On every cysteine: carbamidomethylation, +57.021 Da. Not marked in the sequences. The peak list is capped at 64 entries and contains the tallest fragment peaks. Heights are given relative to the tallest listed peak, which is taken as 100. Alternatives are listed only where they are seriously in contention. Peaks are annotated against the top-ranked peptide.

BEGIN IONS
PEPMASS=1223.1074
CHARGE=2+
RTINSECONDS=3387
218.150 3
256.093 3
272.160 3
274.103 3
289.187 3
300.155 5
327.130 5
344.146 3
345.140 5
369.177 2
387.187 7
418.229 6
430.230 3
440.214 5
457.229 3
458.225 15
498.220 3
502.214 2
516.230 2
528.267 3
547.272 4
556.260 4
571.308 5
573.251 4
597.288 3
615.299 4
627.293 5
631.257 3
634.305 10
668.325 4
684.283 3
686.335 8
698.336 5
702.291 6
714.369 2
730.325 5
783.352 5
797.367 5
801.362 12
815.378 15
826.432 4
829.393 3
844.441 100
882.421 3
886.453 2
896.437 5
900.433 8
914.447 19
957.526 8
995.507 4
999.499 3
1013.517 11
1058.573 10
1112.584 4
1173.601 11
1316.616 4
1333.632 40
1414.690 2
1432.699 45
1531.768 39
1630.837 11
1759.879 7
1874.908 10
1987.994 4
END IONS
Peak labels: 218.150 -> y(2); 256.093 -> int. ADS-H2O; 272.160 -> a(3); 274.103 -> int. ADS; 289.187 -> y(3); 300.155 -> b(3); 344.146 -> int. DEV; 345.140 -> int. ADSA; 369.177 -> b(4)-H2O; 387.187 -> b(4); 418.229 -> y(4); 430.230 -> a(5); 440.214 -> b(5)-H2O; 457.229 -> int. LDEV; 458.225 -> b(5); 547.272 -> y(5); 556.260 -> int. PLSEE; 571.308 -> b(6); 634.305 -> y(6); 668.325 -> b(7)-H2O; 686.335 -> b(7); 797.367 -> b(8)-H2O; 815.378 -> b(8); 826.432 -> y(8)-H2O; 844.441 -> y(8); 886.453 -> a(9); 896.437 -> b(9)-H2O; 914.447 -> b(9); 957.526 -> y(9); 995.507 -> b(10)-H2O; 1013.517 -> b(10); 1058.573 -> y(10); 1112.584 -> b(11); 1173.601 -> y(11); 1316.616 -> y(12)-NH3; 1333.632 -> y(12); 1414.690 -> y(13)-H2O; 1432.699 -> y(13); 1531.768 -> y(14); 1630.837 -> y(15); 1759.879 -> y(16); 1874.908 -> y(17); 1987.994 -> y(18)
Best candidate: IADSALDEVVVCDTIPLSEEAAK (prob. 99%)
Precursor error: +0.4 ppm | Cleavages seen: 18 of 22 | Order taken from the database: I1-D3, P16-L17, A22-K23

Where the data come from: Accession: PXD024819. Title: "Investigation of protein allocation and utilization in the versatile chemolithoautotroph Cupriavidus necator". The sample was taken from Cupriavidus necator H16. Sample details: strain: H16 (DSM 428); genome: GCA_000009285.2; material: whole cells; setting: chemostat steady state; medium: minimal medium, ammonium limitation (fructose carbon source); dilution rate: 0.25 per hour. Proteolysis: trypsin. The instrument in this experiment was Q Exactive HF; ions were fragmented by HCD.